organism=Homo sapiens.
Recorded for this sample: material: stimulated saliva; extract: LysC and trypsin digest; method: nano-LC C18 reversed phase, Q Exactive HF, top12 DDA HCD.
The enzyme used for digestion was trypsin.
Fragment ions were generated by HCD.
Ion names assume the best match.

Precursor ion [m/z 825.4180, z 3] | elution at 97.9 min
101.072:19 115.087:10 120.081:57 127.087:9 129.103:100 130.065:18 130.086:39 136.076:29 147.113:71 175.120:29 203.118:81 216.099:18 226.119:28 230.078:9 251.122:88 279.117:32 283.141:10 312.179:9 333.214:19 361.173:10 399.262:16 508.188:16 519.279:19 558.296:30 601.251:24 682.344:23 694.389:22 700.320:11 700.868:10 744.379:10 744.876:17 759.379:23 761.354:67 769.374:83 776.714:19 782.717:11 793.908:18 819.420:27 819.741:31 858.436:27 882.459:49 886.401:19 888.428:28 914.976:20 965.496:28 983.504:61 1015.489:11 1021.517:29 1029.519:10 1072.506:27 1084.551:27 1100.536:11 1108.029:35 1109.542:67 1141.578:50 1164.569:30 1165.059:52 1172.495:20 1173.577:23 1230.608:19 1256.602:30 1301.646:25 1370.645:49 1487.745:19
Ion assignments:
  101.072 immonium Q
  120.081 b2-H2O²⁺
  129.103 y1-H2O
  130.086 y1-NH3
  147.113 y1
  558.296 y10²⁺
  700.868 y13²⁺
  744.379 y14²⁺
  744.876 y14²⁺ iso1
  759.379 b6
  782.717 y21³⁺
  793.908 y15²⁺
  819.420 precursor-H2O³⁺
  819.741 precursor-NH3³⁺
  858.436 y16²⁺
  888.428 b7
  914.976 y17²⁺
  965.496 y18²⁺
  1015.489 b18²⁺
  1029.519 y19²⁺
  1072.506 b19²⁺
  1100.536 y20-H2O²⁺
  1108.029 b20²⁺
  1109.542 y20²⁺
  1164.569 b21²⁺
  1165.059 y21-NH3²⁺
  1173.577 b10
  1230.608 y11
  1301.646 y12
  1487.745 y14
Peptide: KQC[+57.0215]QTLQ[+0.9840]VSVADAEQRGENALK - very strong
Mods: carbamidomethylation on C3 and deamidation on Q7
Molecular formula: C101H172N32O38S
Calculated mass: 2473.2231 Da
Share of listed intensity explained: 46%
Backbone bonds with an ion: 16 of 21
Order not fixed by the main ion series: A13-E18